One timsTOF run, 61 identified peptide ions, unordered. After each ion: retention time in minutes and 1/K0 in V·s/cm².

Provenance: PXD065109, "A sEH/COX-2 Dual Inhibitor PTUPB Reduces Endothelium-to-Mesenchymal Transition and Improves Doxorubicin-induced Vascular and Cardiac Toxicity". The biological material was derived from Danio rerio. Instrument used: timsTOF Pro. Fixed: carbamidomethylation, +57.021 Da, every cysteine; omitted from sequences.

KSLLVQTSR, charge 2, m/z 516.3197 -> 1/K0 0.833, RT 23.6 min
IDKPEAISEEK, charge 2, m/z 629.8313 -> 1/K0 0.904, RT 22.7 min
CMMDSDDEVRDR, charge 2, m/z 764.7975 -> 1/K0 0.985, RT 23.0 min
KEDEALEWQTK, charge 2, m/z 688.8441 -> 1/K0 0.913, RT 27.7 min
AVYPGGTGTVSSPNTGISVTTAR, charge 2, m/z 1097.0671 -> 1/K0 1.170, RT 50.1 min
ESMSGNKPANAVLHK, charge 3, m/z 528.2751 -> 1/K0 0.780, RT 22.2 min
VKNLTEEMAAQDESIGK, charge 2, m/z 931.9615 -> 1/K0 1.099, RT 62.4 min
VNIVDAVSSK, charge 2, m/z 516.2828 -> 1/K0 0.822, RT 53.7 min
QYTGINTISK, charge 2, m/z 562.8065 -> 1/K0 0.864, RT 27.0 min
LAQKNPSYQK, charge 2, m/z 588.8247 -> 1/K0 0.896, RT 17.4 min
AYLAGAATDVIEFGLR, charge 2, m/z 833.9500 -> 1/K0 1.047, RT 67.7 min
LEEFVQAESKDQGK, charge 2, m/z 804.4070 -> 1/K0 1.050, RT 26.7 min
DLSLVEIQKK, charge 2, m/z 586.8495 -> 1/K0 0.893, RT 64.3 min
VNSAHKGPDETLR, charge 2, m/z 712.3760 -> 1/K0 0.935, RT 18.6 min
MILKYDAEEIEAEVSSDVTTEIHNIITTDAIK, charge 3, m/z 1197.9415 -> 1/K0 1.167, RT 69.1 min
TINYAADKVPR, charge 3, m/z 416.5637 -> 1/K0 0.749, RT 25.9 min
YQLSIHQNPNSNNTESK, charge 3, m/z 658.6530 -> 1/K0 0.816, RT 26.2 min
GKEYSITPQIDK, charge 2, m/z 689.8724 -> 1/K0 0.926, RT 28.9 min
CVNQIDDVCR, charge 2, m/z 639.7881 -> 1/K0 0.876, RT 25.4 min
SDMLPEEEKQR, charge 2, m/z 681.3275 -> 1/K0 0.942, RT 23.5 min
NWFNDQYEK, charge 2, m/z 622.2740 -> 1/K0 0.887, RT 57.5 min
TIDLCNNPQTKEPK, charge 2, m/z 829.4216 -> 1/K0 1.087, RT 25.6 min
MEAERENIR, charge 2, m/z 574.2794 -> 1/K0 0.859, RT 19.4 min
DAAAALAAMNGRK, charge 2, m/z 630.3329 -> 1/K0 0.943, RT 30.3 min
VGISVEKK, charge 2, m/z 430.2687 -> 1/K0 0.775, RT 21.3 min
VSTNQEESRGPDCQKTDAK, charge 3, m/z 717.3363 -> 1/K0 0.863, RT 17.5 min
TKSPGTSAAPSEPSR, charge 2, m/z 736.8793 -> 1/K0 0.946, RT 18.9 min
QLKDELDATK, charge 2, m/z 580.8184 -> 1/K0 0.891, RT 24.0 min
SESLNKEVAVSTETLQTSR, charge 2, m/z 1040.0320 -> 1/K0 1.149, RT 59.9 min
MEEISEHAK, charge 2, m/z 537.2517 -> 1/K0 0.822, RT 19.6 min
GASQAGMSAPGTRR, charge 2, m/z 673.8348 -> 1/K0 0.939, RT 19.3 min
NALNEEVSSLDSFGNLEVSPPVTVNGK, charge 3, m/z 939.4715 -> 1/K0 0.973, RT 66.0 min
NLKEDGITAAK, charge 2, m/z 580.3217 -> 1/K0 0.892, RT 22.3 min
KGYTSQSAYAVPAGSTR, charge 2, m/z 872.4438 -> 1/K0 1.047, RT 25.2 min
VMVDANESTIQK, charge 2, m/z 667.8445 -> 1/K0 0.911, RT 41.1 min
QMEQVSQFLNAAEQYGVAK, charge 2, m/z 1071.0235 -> 1/K0 1.148, RT 66.1 min
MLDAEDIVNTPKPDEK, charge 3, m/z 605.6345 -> 1/K0 0.846, RT 63.7 min
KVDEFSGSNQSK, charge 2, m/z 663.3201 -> 1/K0 0.894, RT 18.7 min
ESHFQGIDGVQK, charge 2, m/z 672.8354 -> 1/K0 0.920, RT 26.4 min
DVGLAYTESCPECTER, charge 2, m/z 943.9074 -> 1/K0 1.077, RT 44.5 min
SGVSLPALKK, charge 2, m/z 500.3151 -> 1/K0 0.817, RT 31.6 min
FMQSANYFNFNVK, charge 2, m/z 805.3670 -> 1/K0 1.037, RT 66.5 min
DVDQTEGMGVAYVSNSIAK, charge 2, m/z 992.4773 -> 1/K0 1.124, RT 53.3 min
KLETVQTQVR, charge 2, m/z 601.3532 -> 1/K0 0.888, RT 22.6 min
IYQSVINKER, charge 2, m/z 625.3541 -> 1/K0 0.945, RT 23.9 min
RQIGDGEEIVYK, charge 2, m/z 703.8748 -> 1/K0 0.957, RT 27.5 min
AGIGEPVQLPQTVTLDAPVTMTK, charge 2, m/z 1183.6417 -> 1/K0 1.247, RT 65.2 min
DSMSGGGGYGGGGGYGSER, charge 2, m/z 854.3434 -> 1/K0 0.994, RT 23.4 min
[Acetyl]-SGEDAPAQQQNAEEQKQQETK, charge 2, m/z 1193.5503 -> 1/K0 1.169, RT 19.9 min
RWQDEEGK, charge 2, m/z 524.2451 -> 1/K0 0.805, RT 57.7 min
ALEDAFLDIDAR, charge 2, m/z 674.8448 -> 1/K0 0.934, RT 67.0 min
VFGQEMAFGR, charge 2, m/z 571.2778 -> 1/K0 0.862, RT 59.8 min
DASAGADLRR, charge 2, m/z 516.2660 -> 1/K0 0.838, RT 19.0 min
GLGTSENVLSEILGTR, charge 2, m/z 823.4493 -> 1/K0 1.029, RT 67.8 min
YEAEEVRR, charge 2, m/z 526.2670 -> 1/K0 0.819, RT 18.6 min
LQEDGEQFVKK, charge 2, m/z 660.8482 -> 1/K0 0.948, RT 24.4 min
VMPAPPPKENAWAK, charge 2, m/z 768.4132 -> 1/K0 1.024, RT 64.1 min
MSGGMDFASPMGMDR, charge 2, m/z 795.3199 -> 1/K0 0.992, RT 59.8 min
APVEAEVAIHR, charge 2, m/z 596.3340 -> 1/K0 0.880, RT 27.3 min
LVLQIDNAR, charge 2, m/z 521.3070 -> 1/K0 0.852, RT 57.5 min
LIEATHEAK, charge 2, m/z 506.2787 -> 1/K0 0.843, RT 19.1 min